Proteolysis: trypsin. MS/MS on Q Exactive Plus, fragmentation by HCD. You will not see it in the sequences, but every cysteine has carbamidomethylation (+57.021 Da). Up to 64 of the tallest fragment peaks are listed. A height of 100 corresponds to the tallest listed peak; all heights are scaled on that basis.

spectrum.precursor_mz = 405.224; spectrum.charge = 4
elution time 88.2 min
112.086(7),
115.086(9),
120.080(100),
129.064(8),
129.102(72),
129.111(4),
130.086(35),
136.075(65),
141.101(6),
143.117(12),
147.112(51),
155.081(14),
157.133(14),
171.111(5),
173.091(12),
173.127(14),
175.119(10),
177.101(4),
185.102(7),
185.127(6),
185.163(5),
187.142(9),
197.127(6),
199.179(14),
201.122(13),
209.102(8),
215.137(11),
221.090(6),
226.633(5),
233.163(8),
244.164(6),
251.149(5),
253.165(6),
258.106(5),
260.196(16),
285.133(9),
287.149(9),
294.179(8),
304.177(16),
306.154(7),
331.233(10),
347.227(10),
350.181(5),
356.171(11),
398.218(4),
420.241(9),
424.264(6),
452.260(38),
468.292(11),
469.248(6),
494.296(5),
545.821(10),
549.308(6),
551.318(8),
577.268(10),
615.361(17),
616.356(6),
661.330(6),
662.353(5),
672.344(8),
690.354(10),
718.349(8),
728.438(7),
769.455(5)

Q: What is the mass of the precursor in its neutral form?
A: The m/z less the proton mass (1.00728), all multiplied by 4, is 1616.867 Da.

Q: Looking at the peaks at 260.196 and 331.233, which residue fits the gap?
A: The interval measures 71.037 and matches alanine (A), residue mass 71.037.

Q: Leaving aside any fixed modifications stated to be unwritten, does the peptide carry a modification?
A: No, none to report.

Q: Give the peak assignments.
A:
| m/z | ion |
|---|---|
| 112.086 | immonium R-NH3 |
| 120.080 | immonium F |
| 129.064 | int(GA) |
| 129.102 | y1-H2O |
| 130.086 | y1-NH3 |
| 136.075 | immonium Y |
| 147.112 | y1 |
| 157.133 | int(AL-CO) |
| 173.091 | a2 |
| 185.127 | int(AL) |
| 209.102 | int(HA) |
| 221.090 | int(YG) |
| 226.633 | b4-H2O 2+ |
| 258.106 | int(GAE) |
| 260.196 | y2 |
| 285.133 | int(FH) |
| 331.233 | y3 |
| 356.171 | int(FHA) |
| 398.218 | int(IFH) |
| 420.241 | y7-H2O 2+ |
| 452.260 | b4-H2O |
| 468.292 | y4 |
| 615.361 | y5 |
| 672.344 | b6-H2O |
| 690.354 | b6 |
| 728.438 | y6 |

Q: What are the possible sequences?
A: EALRYGAEIFHALK
Confidence in the match: almost certain
Other candidates: -

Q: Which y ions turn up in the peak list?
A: y1, y2, y3, y4, y5 and y6.

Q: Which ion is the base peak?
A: It is immonium F at m/z 120.080: the immonium ion of phenylalanine.

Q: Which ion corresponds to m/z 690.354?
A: The peak at m/z 690.354 belongs to b6, i.e. the first 6 residues (EALRYG), charge 1+.

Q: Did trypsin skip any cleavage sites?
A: 1, located after R4.